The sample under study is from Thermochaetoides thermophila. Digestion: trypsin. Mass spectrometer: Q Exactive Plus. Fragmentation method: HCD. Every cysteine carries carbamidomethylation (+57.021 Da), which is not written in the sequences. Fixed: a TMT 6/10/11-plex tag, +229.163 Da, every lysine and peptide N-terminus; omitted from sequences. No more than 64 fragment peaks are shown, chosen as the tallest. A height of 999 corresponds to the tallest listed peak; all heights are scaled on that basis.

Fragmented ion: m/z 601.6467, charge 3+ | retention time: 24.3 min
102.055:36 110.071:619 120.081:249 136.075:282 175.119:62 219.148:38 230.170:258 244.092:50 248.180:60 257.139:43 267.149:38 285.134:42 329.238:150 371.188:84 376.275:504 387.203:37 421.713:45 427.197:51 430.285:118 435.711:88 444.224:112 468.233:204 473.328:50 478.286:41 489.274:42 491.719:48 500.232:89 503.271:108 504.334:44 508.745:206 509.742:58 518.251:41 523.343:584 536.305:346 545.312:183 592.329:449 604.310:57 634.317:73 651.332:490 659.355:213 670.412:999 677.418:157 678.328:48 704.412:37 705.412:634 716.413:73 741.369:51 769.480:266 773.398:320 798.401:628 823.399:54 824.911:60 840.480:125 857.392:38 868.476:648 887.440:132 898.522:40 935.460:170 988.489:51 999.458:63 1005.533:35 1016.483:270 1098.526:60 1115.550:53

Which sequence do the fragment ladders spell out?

Converting the precursor at m/z 601.6467 (3+) to neutral mass gives 1801.918 Da.

y ladder, read from the C-terminal end, beginning with water plus a proton (19.018):
y1 376.275: +357.257 = K(+229.16)
y2 536.305: +160.030 = C(+57.02)
y3 651.332: +115.027 = D
y4 798.401: +147.069 = F
y5 935.460: +137.059 = H
y6 1098.526: +163.066 = Y
Final y -> MH+: 704.40 = a stretch of undetermined residues

b ions in order from the N-terminus, measured from a proton (1.007):
b2 478.286: +477.279 = a gap consistent with F + T, after taking off the terminal +229.16
b3 592.329: +114.043 = N
b4 705.412: +113.083 = L/I
b5 868.476: +163.064 = Y
b6 1005.533: +137.057 = H

Putting the steps together: <gap 477.279>NLYHFDCK. This is not a full sequence. Read L as L or I.

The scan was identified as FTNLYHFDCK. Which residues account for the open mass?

- (tmt)-FT: calculated 477.279, observed 477.279
Peptide mass: 1801.923 Da (calculated).

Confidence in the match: 0.99
Labelled peaks: 868.476 (b5); 705.412 (b4); 798.401 (y4); 110.071 (imm H); 376.275 (y1); 651.332 (y3); 592.329 (b3); 536.305 (y2); 136.075 (imm Y); 230.170 (cleaved tag); 120.081 (imm F); 468.233 (y5 2+); 935.460 (y5); 677.418 (a4); 840.480 (a5); 503.271 (b6 2+); 634.317 (b8 2+); 1098.526 (y6); 257.139 (HF-CO internal); 285.134 (HF internal); 478.286 (b2); 1005.533 (b6)